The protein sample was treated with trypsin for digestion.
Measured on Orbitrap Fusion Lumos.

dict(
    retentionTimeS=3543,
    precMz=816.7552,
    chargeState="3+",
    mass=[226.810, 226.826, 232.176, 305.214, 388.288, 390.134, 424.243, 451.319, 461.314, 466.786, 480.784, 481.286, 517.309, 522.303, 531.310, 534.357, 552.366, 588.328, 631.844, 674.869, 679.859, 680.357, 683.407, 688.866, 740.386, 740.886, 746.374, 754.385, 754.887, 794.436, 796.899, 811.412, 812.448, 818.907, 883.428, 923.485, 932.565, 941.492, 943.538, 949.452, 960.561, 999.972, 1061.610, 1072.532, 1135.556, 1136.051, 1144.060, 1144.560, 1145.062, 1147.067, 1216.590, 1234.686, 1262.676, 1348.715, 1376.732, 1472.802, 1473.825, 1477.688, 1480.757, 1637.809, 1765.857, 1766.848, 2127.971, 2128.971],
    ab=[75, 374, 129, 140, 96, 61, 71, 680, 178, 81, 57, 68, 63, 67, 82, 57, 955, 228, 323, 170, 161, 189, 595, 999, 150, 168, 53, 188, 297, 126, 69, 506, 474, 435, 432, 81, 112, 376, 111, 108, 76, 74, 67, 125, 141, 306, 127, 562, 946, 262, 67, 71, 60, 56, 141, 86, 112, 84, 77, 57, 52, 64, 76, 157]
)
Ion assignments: 451.319 (y1); 552.366 (y2); 683.407 (y3); 812.448 (y4); 941.492 (y5); 1072.532 (y6); 461.314 (b1); 424.243 (b5^2); 960.561 (b6); 480.784 (b6^2); 1061.610 (b7); 531.310 (b7^2); 588.328 (b8^2); 1262.676 (b9); 631.844 (b9^2); 1376.732 (b10); 688.866 (b10^2); 754.385 (b11^2); 818.907 (b12^2); 1765.857 (b13); 883.428 (b13^2); 534.357 (y2-H2O); 794.436 (y4-H2O); 923.485 (y5-H2O); 943.538 (b6-NH3); 522.303 (b7-H2O^2); 679.859 (b10-H2O^2); 680.357 (b10-NH3^2); 932.565 (a6); 1234.686 (a9); 390.134 (int MEE); 305.214 (intact tag); 481.286 (b6^2 iso1); 754.887 (b11^2 iso1); 1766.848 (b13 iso1)
ID: (+304.21)-RPTGMLTNSNMEEMTK(+304.21)
Confidence: almost certain
Monoisotopic mass: 2447.2468 Da | Mass error: -1.2 ppm | Share of listed intensity explained: 61% | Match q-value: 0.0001 | Precursor neutral mass: 2447.244 Da | Stretches of unproven order: P2-M5